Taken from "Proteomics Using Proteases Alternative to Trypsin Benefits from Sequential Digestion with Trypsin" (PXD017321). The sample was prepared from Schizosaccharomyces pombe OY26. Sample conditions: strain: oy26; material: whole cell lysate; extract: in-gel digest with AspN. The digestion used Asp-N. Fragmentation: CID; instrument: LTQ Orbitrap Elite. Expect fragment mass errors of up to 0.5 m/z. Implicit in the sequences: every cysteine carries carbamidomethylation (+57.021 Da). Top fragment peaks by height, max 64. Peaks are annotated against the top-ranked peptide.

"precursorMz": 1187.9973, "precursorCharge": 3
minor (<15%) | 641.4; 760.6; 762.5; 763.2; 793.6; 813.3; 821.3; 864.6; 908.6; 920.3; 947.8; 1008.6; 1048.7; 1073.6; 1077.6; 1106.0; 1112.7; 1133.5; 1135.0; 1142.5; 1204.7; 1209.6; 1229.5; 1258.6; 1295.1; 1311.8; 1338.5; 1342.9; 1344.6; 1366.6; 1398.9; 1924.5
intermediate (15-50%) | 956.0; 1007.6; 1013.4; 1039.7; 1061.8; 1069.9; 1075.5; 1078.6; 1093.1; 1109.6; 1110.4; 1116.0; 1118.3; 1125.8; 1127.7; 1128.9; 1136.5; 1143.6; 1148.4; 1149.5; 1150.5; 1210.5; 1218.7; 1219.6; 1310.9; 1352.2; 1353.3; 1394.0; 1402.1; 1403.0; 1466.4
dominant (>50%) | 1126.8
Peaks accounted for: [(760.6, "y7"), (821.3, "b16^2"), (956.0, "b19^2"), (1013.4, "b20^2"), (1073.6, "b10"), (1109.6, "y11-NH3 or b33-H2O^3"), (1126.8, "b22^2 or y11"), (1218.7, "b24^2"), (1229.5, "b12"), (1310.9, "y13"), (1311.8, "y13 M+1"), (1352.2, "b27^2"), (1366.6, "y28^2"), (1402.1, "b28^2")]
Suggested sequence: DGDKTKWGGKGVLKAVGNVNNIIAPAVVKANLDVT
Certainty: probable
Other possibilities: nothing close
Modifications: none
Chemical formula: C158H265N45O48
Calculated monoisotopic mass: 3560.9679 Da
Error: +0.6 ppm
Bond coverage: 10 of 34
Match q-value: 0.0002
Protein: Enolase 1-1 (eno101, P40370)
Organism: Schizosaccharomyces pombe
Observed mass: 3560.970 Da